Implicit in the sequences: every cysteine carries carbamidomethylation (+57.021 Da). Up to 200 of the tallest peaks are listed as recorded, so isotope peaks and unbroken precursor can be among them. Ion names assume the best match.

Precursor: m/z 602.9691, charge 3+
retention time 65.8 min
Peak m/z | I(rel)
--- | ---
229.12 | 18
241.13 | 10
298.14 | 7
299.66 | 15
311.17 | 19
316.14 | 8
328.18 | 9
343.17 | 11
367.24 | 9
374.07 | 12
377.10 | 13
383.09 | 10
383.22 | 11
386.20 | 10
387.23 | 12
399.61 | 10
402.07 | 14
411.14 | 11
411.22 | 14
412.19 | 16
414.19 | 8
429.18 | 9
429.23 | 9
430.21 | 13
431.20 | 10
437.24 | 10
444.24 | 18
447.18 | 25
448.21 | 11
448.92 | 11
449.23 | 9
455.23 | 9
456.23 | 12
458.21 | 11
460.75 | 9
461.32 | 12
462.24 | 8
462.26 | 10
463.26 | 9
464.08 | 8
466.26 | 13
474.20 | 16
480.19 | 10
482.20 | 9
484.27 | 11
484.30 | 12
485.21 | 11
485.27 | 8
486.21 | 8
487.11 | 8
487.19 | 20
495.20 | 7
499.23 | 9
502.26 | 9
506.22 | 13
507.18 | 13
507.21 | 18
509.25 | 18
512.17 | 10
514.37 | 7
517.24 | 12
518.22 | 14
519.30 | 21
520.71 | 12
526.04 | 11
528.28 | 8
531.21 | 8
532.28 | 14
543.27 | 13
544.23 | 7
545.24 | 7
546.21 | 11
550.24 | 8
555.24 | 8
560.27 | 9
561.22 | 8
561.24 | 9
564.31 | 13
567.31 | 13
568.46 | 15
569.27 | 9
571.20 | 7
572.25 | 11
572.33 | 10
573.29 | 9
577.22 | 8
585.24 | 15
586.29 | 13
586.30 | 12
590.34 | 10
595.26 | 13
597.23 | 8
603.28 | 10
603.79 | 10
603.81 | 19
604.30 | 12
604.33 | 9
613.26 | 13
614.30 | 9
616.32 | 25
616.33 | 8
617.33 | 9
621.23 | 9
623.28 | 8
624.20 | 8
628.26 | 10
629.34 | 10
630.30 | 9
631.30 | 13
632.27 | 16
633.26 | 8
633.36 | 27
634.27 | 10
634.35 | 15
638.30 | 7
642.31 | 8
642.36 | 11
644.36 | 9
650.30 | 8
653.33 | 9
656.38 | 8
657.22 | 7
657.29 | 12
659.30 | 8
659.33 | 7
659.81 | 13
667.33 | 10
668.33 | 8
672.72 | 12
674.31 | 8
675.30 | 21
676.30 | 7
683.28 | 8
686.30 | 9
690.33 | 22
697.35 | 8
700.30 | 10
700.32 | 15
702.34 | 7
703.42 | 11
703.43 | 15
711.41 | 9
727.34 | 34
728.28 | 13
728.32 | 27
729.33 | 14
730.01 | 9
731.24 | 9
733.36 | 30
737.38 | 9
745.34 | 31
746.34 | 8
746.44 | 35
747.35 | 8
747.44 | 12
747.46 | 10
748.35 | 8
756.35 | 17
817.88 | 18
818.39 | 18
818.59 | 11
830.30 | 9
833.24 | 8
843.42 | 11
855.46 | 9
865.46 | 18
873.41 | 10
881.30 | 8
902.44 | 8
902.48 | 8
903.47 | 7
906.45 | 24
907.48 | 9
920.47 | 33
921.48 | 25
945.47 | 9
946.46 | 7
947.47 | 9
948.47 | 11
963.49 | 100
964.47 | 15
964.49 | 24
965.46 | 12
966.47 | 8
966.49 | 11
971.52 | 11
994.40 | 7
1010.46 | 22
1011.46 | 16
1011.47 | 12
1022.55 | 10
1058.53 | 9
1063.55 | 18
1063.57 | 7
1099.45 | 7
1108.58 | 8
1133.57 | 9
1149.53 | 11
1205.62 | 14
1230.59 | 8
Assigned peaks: 229.12 b2, 298.14 b3-H2O, 411.22 b4-H2O, 429.23 b4, 430.21 internal LMNA, 444.24 y4-H2O, 447.18 internal DSLM, 462.26 y4, 532.28 a5, 560.27 b5, 567.31 y10++, 616.32 y5-NH3, 633.36 y5, 657.29 b6-NH3, 674.31 b6, 727.34 b7-H2O, 728.32 b7-NH3, 729.33 b7-NH3 isotope, 737.38 y13-H2O++, 745.34 b7, 746.34 b7 isotope, 746.44 y6, 747.35 b7 2nd isotope, 747.44 y6 isotope, 906.45 y7, 945.47 y8-H2O, 946.46 y8-NH3, 963.49 y8, 964.49 y8 isotope, 1133.57 y10, 1230.59 y11-NH3
Potential peptides:
1) IDSLMNAVGCLK[+43.0058]SEVK	0.40

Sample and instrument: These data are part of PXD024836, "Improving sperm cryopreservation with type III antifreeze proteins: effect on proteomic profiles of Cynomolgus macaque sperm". Experimental condition: organism: Macaca fascicularis; material: sperm. Proteolytic enzyme: trypsin. Instrument = timsTOF Pro.